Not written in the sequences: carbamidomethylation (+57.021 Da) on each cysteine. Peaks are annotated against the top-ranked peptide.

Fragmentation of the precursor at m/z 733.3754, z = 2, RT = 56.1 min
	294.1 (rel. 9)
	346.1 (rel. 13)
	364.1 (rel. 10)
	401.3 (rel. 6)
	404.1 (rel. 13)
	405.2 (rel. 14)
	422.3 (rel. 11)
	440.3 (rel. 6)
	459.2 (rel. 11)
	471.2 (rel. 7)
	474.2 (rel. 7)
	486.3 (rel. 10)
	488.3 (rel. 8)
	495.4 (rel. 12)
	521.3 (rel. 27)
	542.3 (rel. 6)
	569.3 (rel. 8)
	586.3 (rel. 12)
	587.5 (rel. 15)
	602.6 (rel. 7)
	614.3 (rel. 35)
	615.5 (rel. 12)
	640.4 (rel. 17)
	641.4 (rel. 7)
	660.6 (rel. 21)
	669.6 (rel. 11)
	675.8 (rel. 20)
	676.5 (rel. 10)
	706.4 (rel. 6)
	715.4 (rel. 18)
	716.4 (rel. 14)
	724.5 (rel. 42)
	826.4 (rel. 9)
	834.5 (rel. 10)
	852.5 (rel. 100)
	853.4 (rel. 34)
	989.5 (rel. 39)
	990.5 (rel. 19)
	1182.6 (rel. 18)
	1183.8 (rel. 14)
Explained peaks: 346.1: b_3-H2O | 364.1: b_3 | 459.2: b_4-H2O | 495.4: y_9++ | 542.3: b_10++ | 586.3: a_5 | 602.6: y_11++ | 614.3: b_5 | 615.5: b_5 13C | 640.4: y_6 | 641.4: y_6 13C | 675.8: y_12++ | 724.5: p-H2O++ | 826.4: b_7 | 834.5: y_8-H2O | 852.5: y_8 | 853.4: y_8 13C | 989.5: y_9 | 990.5: y_9 13C | 1182.6: b_11 | 1183.8: b_11 13C
What it could be: {"DFTIHPDSGIVHK": 0.99}
Mods: none
Calculated mass: 1464.7361 Da
Intensity explained: 67%
Taxon: Thermaerobacillus caldiproteolyticus
Neutral mass: 1464.736 Da
Order taken from the database: P6-D7, S8-I10, H12-K13

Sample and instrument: The sample derives from Thermaerobacillus caldiproteolyticus. The sample: strain: 1A02591; material: culture supernatant (secretome); medium: casein medium (0.3% casein, 0.2% yeast extract, artificial seawater, pH 7.5); time: 12 h growth at 55°C; extract: TCA/acetone precipitated proteins, trypsin digest; genome: JAEILW000000000. The digesting enzyme was trypsin. Instrument: LTQ Orbitrap Elite, CID. Fragment m/z values are accurate only to about 0.5.